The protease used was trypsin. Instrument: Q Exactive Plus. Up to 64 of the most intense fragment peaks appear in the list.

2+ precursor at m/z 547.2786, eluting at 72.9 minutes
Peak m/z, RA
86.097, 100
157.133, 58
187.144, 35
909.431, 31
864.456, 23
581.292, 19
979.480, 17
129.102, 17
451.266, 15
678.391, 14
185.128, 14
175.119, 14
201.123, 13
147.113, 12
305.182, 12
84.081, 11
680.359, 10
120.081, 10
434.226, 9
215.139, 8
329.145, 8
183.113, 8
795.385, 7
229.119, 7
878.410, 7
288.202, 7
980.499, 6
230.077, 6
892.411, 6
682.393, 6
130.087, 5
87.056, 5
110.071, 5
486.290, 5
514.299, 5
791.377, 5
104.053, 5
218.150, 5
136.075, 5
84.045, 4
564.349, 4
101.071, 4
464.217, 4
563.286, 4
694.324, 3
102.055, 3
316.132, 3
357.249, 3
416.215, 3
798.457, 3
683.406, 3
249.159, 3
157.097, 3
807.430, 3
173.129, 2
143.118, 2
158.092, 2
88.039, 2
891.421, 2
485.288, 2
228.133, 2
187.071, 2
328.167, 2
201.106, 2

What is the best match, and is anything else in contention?
1. AINDVFEGTK (confidence 99%)

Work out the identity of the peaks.
84.045 [Imm-E-H2O] | 84.081 [Imm-K-NH3] | 86.097 [Imm-L/I] | 87.056 [Imm-N] | 88.039 [Imm-D] | 102.055 [Imm-E] | 120.081 [Imm-F] | 129.102 [y1-H2O] | 130.087 [y1-NH3] | 147.113 [y1] | 157.133 [a2] | 185.128 [b2] | 187.071 [EG internal] | 228.133 [IN internal] | 230.077 [ND internal] | 305.182 [y3] | 329.145 [NDV internal] | 416.215 [y4-H2O] | 434.226 [y4] | 563.286 [y5-H2O] | 581.292 [y5] | 680.359 [y6] | 795.385 [y7] | 891.421 [y8-H2O] | 892.411 [y8-NH3] | 909.431 [y8]

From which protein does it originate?
60S ribosomal protein L1, putative (PBANKA_1305100, A0A509ART6), residues 12 to 21.

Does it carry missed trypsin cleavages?
No site was missed.